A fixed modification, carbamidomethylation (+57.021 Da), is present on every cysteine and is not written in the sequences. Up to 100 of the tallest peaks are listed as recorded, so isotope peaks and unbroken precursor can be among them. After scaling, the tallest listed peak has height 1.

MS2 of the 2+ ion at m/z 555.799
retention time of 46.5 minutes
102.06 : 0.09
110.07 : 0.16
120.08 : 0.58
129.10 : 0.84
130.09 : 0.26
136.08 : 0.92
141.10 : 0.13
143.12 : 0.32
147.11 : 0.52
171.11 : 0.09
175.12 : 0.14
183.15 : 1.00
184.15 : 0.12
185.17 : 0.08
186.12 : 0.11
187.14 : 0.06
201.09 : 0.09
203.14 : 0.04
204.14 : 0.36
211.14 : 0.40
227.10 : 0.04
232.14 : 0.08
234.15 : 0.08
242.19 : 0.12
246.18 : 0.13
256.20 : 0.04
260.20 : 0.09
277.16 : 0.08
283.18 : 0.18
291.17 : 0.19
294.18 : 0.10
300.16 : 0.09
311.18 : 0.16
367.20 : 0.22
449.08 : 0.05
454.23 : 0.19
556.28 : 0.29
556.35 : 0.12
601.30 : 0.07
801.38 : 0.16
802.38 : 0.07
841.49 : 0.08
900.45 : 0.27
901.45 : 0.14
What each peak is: 183.15 [a2], 136.08 [immonium Y], 129.10 [y1-H2O], 120.08 [immonium F], 147.11 [y1], 211.14 [b2], 143.12 [internal-VA-CO], 900.45 [y8], 130.09 [y1-NH3], 291.17 [y3], 454.23 [y4], 801.38 [y7], 901.45 [y8 iso1], 184.15 [a2 iso1], 171.11 [internal-VA], 300.16 [internal-VAE], 201.09 [internal-AE], 102.06 [immonium E], 234.15 [y2], 802.38 [y7 iso1], 601.30 [y5]
Potential peptides:
1. PIVAEFYGSK, probability 0.99
Modified residues: none
Elemental formula: C53H79N11O15
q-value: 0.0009
From protein: Serotransferrin (TF, A0A5F5PPA5)
Position in protein: 98-107
Taxon: Equus caballus
Stretches of unproven order: P1-I2, A4-E5

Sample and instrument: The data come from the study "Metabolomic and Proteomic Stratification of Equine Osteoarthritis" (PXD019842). Organism: Equus caballus. Conditions of this sample: material: synovial fluid; extract: ProteoMiner depleted. The digesting enzyme was trypsin. The experiment used Q Exactive as its mass spectrometer.